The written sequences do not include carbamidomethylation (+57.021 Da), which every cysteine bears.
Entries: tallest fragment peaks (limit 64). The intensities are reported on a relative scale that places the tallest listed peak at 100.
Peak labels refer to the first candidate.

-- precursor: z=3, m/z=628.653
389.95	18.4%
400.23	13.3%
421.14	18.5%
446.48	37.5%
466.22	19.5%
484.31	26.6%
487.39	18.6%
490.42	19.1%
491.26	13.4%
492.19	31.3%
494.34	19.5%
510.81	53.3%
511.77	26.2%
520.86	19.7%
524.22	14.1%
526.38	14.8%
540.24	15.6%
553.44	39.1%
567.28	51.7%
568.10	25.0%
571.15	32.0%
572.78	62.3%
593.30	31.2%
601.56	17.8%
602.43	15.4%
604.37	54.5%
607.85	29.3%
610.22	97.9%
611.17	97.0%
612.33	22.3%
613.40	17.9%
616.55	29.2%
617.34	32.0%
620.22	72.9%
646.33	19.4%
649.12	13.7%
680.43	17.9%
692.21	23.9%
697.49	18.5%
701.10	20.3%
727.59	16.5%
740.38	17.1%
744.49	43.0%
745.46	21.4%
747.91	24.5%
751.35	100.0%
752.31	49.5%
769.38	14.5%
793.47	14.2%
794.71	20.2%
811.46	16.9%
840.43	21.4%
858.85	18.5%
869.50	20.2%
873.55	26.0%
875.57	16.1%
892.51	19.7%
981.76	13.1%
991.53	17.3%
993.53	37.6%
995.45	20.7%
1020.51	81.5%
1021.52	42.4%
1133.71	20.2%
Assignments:
446.48	b8^2+
484.31	b5
490.42	y4
510.81	b9^2+
567.28	b10^2+
571.15	y9^2+
604.37	y5
701.10	y11^2+
744.49	b7
745.46	b7 isotope
751.35	y6
752.31	y6 isotope
869.50	b15^2+
993.53	y8
1020.51	b9
1021.52	b9 isotope
1133.71	b10
Top hit: SPVSIFIM(+15.99)ELFNEDVK (90%)
Mods: oxidation on M8
Elemental formula: C86H134N18O27S
Calculated mass: 1882.9387 Da
Bonds covered: 8 of 15
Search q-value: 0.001
Protein: glucan endo-1,3-beta-D-glucosidase (KP509_07G000900, A0A8T2UHS4)
Organism: Ceratopteris richardii
Precursor neutral mass: 1882.937 Da

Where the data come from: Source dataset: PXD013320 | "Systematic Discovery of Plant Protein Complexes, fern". The sample was sourced from Ceratopteris richardii. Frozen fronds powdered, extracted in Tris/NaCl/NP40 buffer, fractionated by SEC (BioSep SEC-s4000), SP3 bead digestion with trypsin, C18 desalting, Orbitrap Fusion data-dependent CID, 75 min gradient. The peptides result from digestion with trypsin. Spectra were acquired on Orbitrap Fusion. Fragment tolerance: 0.5 m/z.